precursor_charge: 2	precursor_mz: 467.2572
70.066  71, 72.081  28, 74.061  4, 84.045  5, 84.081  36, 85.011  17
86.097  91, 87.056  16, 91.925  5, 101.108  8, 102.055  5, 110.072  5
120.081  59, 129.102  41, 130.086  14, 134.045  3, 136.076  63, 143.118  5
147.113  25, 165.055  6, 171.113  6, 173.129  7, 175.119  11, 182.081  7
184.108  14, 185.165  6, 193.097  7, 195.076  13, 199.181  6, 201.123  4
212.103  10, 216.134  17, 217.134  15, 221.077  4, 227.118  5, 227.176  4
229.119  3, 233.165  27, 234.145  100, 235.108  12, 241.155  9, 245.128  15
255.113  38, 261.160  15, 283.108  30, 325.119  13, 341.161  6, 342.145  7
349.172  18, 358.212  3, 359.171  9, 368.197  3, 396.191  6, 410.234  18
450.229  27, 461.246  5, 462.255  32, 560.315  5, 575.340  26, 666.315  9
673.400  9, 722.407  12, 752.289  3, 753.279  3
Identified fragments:
Imm-P: 70.066
Imm-K-NH3: 84.081
Imm-L/I: 86.097
a1: 87.056
Imm-K: 101.108
Imm-F: 120.081
y1-H2O: 129.102
y1-NH3: 130.086
y1: 147.113
a2: 184.108
b2-NH3: 195.076
internal-IL-CO: 199.181
internal-LD-CO: 201.123
b2: 212.103
y2-H2O: 216.134
internal-PF-CO: 217.134
internal-IL: 227.176
internal-LD: 229.119
internal-FI-CO: 233.165
y2: 234.145
internal-PF: 245.128
internal-FI: 261.160
b3-H2O: 341.161
b3-NH3: 342.145
y3: 349.172
internal-PFI: 358.212
b3: 359.171
y7^2+: 410.234
y4: 462.255
y5: 575.340
y6: 722.407
Match: NPFILDSK
Confidence in the match: 99%
Modified residues: none
Matched intensity: 66%
Cleavages seen: 7 of 7
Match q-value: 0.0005
Order not fixed by the main ion series: none

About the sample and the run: Proteolysis: trypsin. Fragmentation: HCD; instrument: Q Exactive.